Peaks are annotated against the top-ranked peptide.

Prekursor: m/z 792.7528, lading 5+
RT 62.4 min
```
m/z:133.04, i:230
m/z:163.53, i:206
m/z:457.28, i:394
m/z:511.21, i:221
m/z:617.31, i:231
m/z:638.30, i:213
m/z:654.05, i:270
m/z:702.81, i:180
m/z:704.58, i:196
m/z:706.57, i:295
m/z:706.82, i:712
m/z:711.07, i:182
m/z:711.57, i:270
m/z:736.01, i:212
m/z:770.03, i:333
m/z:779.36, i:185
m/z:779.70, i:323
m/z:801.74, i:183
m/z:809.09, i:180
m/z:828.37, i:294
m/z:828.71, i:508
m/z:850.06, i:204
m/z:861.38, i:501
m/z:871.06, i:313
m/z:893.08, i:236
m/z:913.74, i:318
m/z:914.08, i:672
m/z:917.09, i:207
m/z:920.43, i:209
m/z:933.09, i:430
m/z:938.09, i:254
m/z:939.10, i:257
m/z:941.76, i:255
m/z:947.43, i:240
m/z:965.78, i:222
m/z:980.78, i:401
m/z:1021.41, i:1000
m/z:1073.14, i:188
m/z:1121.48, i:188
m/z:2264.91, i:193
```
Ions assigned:
  457.28 y4
  617.31 y5
  861.38 y7
  1021.41 y8
  511.21 y8(2+)
  828.37 b20(3+)
  871.06 b21(3+)
  913.74 b22(3+)
  947.43 b23(3+)
  133.04 a1
  828.71 b20(3+) M+1
  914.08 b22(3+) M+1
First choice: C(cam)NC(cam)RQEM(ox)VTRNLGPGRFQMMQQTVC(cam)DEC(cam)PNVK [very low] / C(cam)NC(cam)RQEMVTRNLGPGRFQMM(ox)QQTVC(cam)DEC(cam)PNVK [very low] / C(cam)NC(cam)RQEMVTRNLGPGRFQM(ox)MQQTVC(cam)DEC(cam)PNVK [very low]
Protein match: DnaJ homolog shv (LOC113493285, A0A7E5VFE9)
Protein positions: 167-198
Measured neutral mass: 3958.728 Da

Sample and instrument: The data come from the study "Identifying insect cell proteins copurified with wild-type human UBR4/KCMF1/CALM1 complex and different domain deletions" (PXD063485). In terms of species, the sample is from Trichoplusia ni. Conditions of this sample: strain: High Five cells; material: purified recombinant human UBR4/KCMF1/CALM1 complex with copurified insect proteins; extract: HisTrap affinity and size-exclusion purification. Proteolysis: trypsin. Data were collected with HCD fragmentation on Orbitrap Exploris 480.